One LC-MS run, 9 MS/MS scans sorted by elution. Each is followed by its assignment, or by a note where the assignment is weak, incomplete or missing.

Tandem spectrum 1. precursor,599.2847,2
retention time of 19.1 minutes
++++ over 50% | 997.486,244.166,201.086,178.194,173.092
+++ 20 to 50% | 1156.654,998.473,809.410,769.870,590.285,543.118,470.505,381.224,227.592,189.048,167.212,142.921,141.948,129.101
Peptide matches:
1. AESTYQHHPK	85%
Error: -2.2 ppm
Bond coverage: 4 of 9
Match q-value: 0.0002
Species: Homo sapiens
Explained peaks: 129.101: y1-18, 173.092: a2, 201.086: b2, 244.166: y2, 381.224: y3, 590.285: prec-18^2, 809.410: y6, 997.486: y8

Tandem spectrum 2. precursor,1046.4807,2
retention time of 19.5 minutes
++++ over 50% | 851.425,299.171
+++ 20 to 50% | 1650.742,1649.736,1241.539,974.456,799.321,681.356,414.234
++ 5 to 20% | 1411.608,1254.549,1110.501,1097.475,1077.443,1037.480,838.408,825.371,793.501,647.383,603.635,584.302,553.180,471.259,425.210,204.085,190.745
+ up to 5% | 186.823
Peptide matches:
1. GSP[+15.9949]GKP[+15.9949]GPQGSSGDP[+15.9949]GPP[+15.9949]GPP[+15.9949]GK	35%
Explained peaks: 299.171: y3-18, 414.234: y4, 425.210: b5-18, 471.259: y5, 584.302: y6, 681.356: y7, 825.371: y18^2, 838.408: b9, 851.425: y9, 974.456: y21^2, 1037.480: prec-18^2, 1110.501: y12, 1241.539: b14, 1254.549: y14, 1411.608: b16, 1649.736: y18, 1650.742: y18+i

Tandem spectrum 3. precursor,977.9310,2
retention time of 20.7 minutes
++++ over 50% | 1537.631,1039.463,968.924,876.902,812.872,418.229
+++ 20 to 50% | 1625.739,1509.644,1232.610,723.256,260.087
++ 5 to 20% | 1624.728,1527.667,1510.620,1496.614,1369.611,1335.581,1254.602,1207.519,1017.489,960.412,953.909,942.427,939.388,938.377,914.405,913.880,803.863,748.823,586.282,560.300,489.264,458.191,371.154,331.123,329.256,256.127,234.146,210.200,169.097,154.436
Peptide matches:
1. SDGAPASDSKPGSSEAAPSSK with a sodium ion in place of a proton (+21.982 Da) (unlocalised)	90%
Species: Homo sapiens
Explained peaks: 169.097: AP internal, 234.146: y2, 256.127: PAS internal, 260.087: b3, 331.123: b4, 418.229: y4, 489.264: y5, 560.300: y6, 723.256: b8, 803.863: y17-18^2, 812.872: y17^2, 876.902: y19^2, 938.377: b10, 939.388: b10+i, 968.924: prec-18^2, 1017.489: y11, 1232.610: y13, 1369.611: y14, 1509.644: a17, 1527.667: y16, 1537.631: b17, 1624.728: y17, 1625.739: y17+i

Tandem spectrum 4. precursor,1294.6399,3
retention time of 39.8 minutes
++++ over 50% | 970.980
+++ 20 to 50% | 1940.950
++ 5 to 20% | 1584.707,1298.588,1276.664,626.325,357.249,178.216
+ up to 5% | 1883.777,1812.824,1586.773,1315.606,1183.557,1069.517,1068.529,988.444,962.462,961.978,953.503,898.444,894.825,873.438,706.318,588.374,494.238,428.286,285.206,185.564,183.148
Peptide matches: unassigned

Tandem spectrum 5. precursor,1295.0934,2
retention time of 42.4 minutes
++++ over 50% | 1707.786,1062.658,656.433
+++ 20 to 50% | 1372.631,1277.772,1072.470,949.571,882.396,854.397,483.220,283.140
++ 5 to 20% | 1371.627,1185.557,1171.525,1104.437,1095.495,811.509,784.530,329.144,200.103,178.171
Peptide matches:
1. AQEAPGQAEPPAAAEVQGAGNEN[+0.9840]EPR	40%
2. AQEAPGQAEPPAAAEVQGAGN[+0.9840]ENEPR	40%
3. AQEAPGQAEPPAAAEVQ[+0.9840]GAGNENEPR	5%
The fragments leave the site open.
Species: Homo sapiens
Explained peaks (best match): 200.103: b2, 283.140: PGQ internal, 329.144: b3, 483.220: PGQAE internal, 854.397: y17^2, 882.396: b9, 1072.470: y10, 1095.495: y22^2, 1171.525: y11, 1371.627: y13, 1372.631: y13+i, 1707.786: y17

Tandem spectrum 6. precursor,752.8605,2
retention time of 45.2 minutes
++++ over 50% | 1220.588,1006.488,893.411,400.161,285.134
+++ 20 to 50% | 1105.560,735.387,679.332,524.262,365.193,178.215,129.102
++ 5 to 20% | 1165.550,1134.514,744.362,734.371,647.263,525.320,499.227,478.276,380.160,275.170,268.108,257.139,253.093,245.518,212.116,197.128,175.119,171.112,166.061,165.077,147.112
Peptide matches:
1. FHDVLGNERPSAY	90%
Error: -2.8 ppm
Bond coverage: 5 of 12
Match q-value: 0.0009
Species: Homo sapiens
Explained peaks: 171.112: LG internal, 253.093: HD internal, 257.139: a2, 285.134: b2, 400.161: b3, 499.227: b4, 679.332: y12^2, 893.411: y8, 1006.488: y9, 1105.560: y10, 1220.588: y11

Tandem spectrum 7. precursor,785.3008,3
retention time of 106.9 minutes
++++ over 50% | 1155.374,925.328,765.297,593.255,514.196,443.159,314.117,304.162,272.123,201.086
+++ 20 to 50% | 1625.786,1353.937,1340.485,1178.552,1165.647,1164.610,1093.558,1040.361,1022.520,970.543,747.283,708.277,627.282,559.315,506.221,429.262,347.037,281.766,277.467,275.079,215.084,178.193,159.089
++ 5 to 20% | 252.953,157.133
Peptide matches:
1. C[+39.9949]VAEALLC[+57.0215]NGQDDC[+57.0215]GDSSDER	70%
Explained peaks: 201.086: AE internal, 215.084: a2, 272.123: AEA internal, 275.079: C[+57.0215]N internal, 304.162: y2, 314.117: b3, 443.159: b4, 506.221: y4, 514.196: b5, 593.255: y5, 627.282: b6, 708.277: y6, 747.283: y7-18, 765.297: y7, 925.328: y8, 1040.361: y9, 1155.374: y10, 1340.485: y12

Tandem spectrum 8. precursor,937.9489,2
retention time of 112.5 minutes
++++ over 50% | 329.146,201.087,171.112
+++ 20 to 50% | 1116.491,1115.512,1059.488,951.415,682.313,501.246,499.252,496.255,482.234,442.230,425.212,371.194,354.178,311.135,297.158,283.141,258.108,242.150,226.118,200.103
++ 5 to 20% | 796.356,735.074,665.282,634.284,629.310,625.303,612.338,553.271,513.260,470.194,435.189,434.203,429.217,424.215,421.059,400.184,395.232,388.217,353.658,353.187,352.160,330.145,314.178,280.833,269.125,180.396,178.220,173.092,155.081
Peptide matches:
1. AVAEQLFGPQAQAEN[-17.0265]TAF	25%
2. AVAEQLFGPQ[-17.0265]AQAENTAF	5%
3. AVAEQLFGPQAQ[-17.0265]AENTAF	5%
The fragments leave the site open.
Explained peaks (best match): 171.112: b2, 242.150: b3, 283.141: GPQ internal, 297.158: PQA internal, 311.135: AEQ-18 internal, 329.146: AEQ internal, 353.187: b4-18, 354.178: GPQA internal, 371.194: b4, 400.184: AQAE internal, 425.212: PQAQ internal, 435.189: y4, 442.230: AEQL internal, 496.255: PQAQA internal, 499.252: b5, 612.338: b6, 1059.488: y10, 1116.491: y11

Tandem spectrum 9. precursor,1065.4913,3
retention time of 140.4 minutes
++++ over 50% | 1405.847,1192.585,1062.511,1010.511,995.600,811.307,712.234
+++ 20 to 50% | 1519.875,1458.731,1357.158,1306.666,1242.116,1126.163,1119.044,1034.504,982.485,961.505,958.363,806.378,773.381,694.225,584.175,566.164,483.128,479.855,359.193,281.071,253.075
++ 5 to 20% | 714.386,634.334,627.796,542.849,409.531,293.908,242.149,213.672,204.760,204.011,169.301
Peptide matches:
1. C[+39.9949]HSDTQVFLC[+57.0215]SLFAPVC[+57.0215]LDRPIYPC[+57.0215]R	40%
Explained peaks: 253.075: a2, 281.071: b2, 483.128: b4, 566.164: b5-18, 584.175: b5, 694.225: b6-18, 712.234: b6, 773.381: y12^2, 811.307: b7, 958.363: b8, 961.505: y7, 982.485: y16^2, 1062.511: y17^2, 1119.044: y18^2, 1192.585: y19^2, 1242.116: y20^2

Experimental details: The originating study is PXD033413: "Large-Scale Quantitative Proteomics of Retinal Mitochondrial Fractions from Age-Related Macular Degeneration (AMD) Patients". Sample source (organism): Homo sapiens. Digested with trypsin. For these measurements the instrument was Orbitrap Fusion Lumos.